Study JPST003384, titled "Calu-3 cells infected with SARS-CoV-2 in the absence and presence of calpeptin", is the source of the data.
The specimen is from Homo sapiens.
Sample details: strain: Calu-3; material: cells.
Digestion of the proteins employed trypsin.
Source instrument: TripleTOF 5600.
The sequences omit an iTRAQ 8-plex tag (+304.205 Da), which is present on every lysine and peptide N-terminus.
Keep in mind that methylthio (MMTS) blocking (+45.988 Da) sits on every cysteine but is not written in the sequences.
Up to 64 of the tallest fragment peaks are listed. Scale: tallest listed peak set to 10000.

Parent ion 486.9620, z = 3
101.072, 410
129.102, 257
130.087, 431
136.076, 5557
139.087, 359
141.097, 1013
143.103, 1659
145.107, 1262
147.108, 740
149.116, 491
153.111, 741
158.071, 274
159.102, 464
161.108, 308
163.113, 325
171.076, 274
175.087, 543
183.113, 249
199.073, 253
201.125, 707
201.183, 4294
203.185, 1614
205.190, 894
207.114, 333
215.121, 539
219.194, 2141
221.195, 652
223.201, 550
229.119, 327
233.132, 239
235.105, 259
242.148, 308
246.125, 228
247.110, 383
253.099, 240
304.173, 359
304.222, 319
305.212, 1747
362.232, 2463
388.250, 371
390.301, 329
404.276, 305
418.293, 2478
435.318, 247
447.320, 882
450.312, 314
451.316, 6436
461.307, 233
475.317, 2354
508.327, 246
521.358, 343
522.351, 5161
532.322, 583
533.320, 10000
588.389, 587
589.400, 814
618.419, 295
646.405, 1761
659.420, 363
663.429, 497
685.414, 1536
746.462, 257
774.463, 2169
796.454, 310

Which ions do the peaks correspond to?
y1 (451.316), y2 (522.351), y3 (685.414), b1 (418.293), b2 (533.320), b3 (646.405), b4 (774.463), y4-17 (796.454), a1 (390.301), a4 (746.462), internal YA-28 (207.114), internal DL (229.119), internal YA (235.105), internal LQ (242.148), Imm-Q (101.072), Imm-Y (136.076), cleaved tag (305.212)

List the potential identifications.
  LDLQYAK - 0.99

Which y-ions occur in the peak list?
y1, y2 and y3.

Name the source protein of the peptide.
Plectin (PLEC, Q15149), residues 734 to 740.